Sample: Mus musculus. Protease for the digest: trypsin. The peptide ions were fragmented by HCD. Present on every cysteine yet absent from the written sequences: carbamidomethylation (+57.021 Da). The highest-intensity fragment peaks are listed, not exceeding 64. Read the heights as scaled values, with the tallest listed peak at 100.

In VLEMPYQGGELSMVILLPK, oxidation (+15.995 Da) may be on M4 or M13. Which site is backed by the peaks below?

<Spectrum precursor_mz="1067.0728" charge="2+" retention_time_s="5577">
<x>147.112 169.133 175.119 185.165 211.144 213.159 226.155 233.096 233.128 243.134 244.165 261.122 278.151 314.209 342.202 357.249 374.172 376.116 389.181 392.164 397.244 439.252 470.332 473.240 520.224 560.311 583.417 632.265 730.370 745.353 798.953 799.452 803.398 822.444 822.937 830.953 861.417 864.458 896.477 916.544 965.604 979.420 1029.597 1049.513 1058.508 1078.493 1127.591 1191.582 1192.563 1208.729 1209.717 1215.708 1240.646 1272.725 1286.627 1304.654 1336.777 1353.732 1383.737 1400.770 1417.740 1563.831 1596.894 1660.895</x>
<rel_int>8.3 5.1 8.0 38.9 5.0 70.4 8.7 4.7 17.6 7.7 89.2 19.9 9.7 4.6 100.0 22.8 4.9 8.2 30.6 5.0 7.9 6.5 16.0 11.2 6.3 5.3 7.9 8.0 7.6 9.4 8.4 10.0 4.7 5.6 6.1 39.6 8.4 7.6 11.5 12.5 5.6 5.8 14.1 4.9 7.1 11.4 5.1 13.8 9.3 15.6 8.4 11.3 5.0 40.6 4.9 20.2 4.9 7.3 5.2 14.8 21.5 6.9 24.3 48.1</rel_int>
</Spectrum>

The modification must be on M13, not on M4, to fit y15^2 at 830.953, y12 at 1272.725 and y15 at 1660.895. M13 is the modified position, so the peptide reads VLEMPYQGGELSM(ox)VILLPK.

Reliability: confident, 99%
Peak identities:
147.11  y1
185.17  a2
211.14  LP internal
213.16  b2
226.16  y2-H2O
233.13  PY-CO internal
243.13  LE internal
244.17  y2
261.12  PY internal
314.21  a3
342.20  b3
357.25  y3
374.17  LEM internal
389.18  PYQ internal
392.16  MPY internal
470.33  y4
473.24  b4
520.22  MPYQ internal
583.42  y5
632.27  PYQGGE internal
798.95  y15-CH4SO^2
799.45  y15-CH4SO^2+i
822.44  y15-NH3^2
830.95  y15^2
861.42  b7
896.48  y16^2
916.54  y8
1208.73  y12-CH4SO
1215.71  y11
1272.73  y12
1336.78  y13-CH4SO
1383.74  y13-NH3
1400.77  y13
1563.83  y14
1596.89  y15-CH4SO
1660.90  y15